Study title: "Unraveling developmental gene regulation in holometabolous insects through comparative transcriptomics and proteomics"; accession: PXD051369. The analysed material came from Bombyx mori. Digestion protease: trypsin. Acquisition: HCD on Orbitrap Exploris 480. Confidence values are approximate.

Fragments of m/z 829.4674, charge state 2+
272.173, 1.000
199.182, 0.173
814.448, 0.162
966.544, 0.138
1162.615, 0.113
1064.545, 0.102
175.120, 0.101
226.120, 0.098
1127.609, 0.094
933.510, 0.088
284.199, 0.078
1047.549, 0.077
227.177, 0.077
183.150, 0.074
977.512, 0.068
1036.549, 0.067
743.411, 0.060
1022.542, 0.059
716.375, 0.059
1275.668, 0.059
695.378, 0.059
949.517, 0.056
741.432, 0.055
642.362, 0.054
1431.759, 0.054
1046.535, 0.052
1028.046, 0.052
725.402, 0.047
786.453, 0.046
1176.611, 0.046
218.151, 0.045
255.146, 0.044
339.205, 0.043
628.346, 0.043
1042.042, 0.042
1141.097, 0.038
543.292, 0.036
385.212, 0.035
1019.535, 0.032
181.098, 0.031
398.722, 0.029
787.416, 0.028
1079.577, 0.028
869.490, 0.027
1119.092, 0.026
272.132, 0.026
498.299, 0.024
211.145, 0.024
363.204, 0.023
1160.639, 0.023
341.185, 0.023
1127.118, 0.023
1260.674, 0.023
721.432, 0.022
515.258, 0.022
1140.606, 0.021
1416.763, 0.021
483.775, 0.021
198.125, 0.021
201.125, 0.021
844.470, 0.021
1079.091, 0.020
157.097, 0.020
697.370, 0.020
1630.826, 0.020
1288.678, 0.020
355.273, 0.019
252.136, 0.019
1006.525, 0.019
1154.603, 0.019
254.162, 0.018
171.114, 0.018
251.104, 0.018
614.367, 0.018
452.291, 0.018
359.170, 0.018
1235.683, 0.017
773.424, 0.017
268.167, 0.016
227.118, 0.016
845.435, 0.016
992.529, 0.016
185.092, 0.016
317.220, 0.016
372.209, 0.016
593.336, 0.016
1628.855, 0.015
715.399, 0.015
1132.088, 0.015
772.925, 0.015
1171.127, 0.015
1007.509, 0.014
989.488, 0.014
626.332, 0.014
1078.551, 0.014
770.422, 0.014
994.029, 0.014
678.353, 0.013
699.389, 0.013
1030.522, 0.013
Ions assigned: 218.15 y2 +AK, 317.22 y3 +V, 593.34 y5 +FE, 721.43 y6 +K, 933.51 y8 +PD, 1047.55 y9 +N, 1160.64 y10 +I, 1275.67 y11 +D, 1431.76 y13 +GV, 772.93 y14++ +I, 227.18 b2 +II, 284.20 b3 +G, 498.30 b5 +VD, 201.13 y2-NH3, 1030.52 y9-NH3, 199.18 a2, 773.42 y14++ 13C
Top candidate: IIGVDINPDKFEVAK, 0.99
Molecular formula: C76H124N18O23
Calculated monoisotopic mass: 1656.9087 Da
Mass error: +7.0 ppm
Explained intensity: 17%
Cleavages seen: 11 of 14
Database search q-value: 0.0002
Stretches of unproven order: P8-D9, F11-E12, A14-K15
Likely also present: SRDIAVTAYSPLGSPDRPGAAPTAPQLLQDPR, charge 4, m/z 830.19; its peaks: 175.12 y1, 272.17 y2, 359.17 b3, 515.26 y4, 543.29 b5, 628.35 y5, 642.36 b6, 741.43 y6, 743.41 b7, 814.45 b8, 869.49 y7, 966.54 y8, 977.51 b9, 1064.55 b10, 1235.68 y11, 1630.83 b16